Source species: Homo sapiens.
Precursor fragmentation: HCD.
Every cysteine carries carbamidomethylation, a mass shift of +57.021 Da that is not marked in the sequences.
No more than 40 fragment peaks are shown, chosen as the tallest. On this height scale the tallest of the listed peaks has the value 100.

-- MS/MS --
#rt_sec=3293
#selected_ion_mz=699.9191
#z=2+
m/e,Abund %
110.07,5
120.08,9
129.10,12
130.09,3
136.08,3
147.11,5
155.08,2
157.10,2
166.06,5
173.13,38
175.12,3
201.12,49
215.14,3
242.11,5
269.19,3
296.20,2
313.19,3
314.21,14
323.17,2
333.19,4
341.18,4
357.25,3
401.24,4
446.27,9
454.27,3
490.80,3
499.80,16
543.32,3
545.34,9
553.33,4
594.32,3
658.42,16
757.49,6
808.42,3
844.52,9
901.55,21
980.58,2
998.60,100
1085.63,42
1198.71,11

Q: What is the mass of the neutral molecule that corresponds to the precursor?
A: Take the m/z, subtract 1.00728, multiply what remains by 2, and you get 1397.824 Da.

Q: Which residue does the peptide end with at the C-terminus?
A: R, that is, arginine.

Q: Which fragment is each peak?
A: 175.12 y1, 333.19 y3, 446.27 y4, 545.34 y5, 658.42 y6, 757.49 y7, 844.52 y8, 901.55 y9, 998.60 y10, 499.80 y10^2, 1085.63 y11, 543.32 y11^2, 1198.71 y12, 201.12 b2, 314.21 b3, 401.24 b4, 980.58 y10-H2O, 490.80 y10-H2O^2, 296.20 b3-H2O, 173.13 a2, 155.08 int(PG), 242.11 int(SPG), 341.18 int(PGSV), 454.27 int(PGSVL), 553.33 int(PGSVLV)

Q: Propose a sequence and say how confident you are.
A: SLLSPGSVLVLSAR
Match probability: 99%

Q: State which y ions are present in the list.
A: y1, y3, y4, y5, y6, y7, y8, y9, y10, y11 and y12.

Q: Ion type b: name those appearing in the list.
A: b2, b3 and b4.